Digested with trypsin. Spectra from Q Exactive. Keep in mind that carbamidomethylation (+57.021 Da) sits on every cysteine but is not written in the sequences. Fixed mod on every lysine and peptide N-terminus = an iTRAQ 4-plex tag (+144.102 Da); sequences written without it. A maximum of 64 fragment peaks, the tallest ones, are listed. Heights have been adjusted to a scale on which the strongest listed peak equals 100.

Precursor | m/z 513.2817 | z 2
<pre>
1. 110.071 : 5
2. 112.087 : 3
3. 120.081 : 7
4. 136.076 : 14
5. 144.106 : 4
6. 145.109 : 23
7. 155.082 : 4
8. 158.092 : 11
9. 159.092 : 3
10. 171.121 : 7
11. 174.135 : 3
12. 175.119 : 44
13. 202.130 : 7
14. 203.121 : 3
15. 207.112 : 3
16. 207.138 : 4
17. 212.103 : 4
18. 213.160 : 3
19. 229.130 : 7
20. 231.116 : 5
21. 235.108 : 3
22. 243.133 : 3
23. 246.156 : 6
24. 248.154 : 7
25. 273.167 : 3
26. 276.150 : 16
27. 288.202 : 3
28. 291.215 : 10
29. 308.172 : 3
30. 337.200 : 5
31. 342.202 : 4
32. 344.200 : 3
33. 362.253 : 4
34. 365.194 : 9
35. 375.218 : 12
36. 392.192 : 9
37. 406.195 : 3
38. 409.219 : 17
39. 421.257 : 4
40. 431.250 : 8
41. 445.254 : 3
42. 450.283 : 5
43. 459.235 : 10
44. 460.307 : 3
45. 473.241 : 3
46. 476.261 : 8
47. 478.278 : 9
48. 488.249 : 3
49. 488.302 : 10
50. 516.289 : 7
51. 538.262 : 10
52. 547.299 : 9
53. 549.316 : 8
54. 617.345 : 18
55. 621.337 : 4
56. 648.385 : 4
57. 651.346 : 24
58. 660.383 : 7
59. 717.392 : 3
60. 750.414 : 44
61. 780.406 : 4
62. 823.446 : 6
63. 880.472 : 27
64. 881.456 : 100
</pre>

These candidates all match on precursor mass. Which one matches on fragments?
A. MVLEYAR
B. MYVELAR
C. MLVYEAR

Option: A; peptide: MVLEYAR.

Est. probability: 99%
Matched peaks: 112.087 [Imm-R-17], 136.076 [Imm-Y], 145.109 [tag ion], 158.092 [y_1-17], 175.119 [y_1], 207.112 [YA-28 internal], 213.160 [VL internal], 229.130 [y_2-17], 235.108 [YA internal], 243.133 [LE internal], 246.156 [y_2], 248.154 [a_1], 276.150 [b_1], 342.202 [VLE internal], 375.218 [b_2], 392.192 [y_3-17], 406.195 [LEY internal], 409.219 [y_3], 460.307 [a_3], 488.302 [b_3], 538.262 [y_4], 617.345 [b_4], 651.346 [y_5], 750.414 [y_6], 780.406 [b_5]